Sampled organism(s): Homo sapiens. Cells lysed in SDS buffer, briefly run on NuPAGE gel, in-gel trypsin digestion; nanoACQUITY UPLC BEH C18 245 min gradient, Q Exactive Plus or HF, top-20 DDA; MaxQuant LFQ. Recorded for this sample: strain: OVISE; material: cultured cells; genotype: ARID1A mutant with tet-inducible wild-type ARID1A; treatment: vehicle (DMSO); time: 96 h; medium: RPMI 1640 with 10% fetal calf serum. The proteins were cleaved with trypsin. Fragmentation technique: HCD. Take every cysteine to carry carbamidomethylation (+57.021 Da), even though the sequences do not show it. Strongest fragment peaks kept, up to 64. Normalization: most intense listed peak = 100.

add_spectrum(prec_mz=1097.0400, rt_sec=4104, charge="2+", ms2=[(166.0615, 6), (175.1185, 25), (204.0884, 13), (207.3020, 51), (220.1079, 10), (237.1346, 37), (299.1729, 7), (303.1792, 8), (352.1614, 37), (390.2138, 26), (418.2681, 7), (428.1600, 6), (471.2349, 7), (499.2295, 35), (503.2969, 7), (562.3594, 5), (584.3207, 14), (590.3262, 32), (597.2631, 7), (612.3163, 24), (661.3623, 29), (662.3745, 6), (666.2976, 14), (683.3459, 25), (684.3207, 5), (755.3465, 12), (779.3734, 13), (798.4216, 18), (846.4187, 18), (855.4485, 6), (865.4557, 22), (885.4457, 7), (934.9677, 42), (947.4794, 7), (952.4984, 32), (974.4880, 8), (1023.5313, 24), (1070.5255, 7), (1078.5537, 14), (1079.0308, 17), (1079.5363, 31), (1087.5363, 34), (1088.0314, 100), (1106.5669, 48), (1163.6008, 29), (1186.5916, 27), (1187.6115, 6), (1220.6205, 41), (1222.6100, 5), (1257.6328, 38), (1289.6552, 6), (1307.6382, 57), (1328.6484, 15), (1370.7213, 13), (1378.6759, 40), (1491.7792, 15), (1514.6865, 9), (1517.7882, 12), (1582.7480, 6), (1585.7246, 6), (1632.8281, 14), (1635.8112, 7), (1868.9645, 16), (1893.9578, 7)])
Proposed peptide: QGLSGGGGSLASGGPGPGHASLSQR isolated at M+1
Match probability: 0.90
Modifications: none | Share of listed intensity explained: 47% | Bonds covered: 17 of 24 | From protein: Transient receptor potential cation channel subfamily M member 4 (TRPM4, Q8TD43) | Observed mass: 2192.065 Da (M+1 peak) | Order not shown by the fragments: Q1-L3, S4-G7, G8-S9, P15-G16
Matched peaks: 175.1185 y1+; 303.1792 y2+; 390.2138 y3+; 503.2969 y4+; 590.3262 y5+; 661.3623 y6+; 798.4216 y7+; 855.4485 y8+; 952.4984 y9+; 1106.5669 y11+; 1163.6008 y12+; 1220.6205 y13+; 1307.6382 y14+; 1378.6759 y15+; 1491.7792 y16+; 1635.8112 y18+; 947.4794 y22++; 299.1729 b3+; 885.4457 b11+; 1289.6552 y14-H2O+; 597.2631 b8-NH3+; 1514.6865 b19-NH3+; 1585.7246 b20-NH3+; 1087.5363 precursor-H2O++; 1088.0314 precursor-NH3++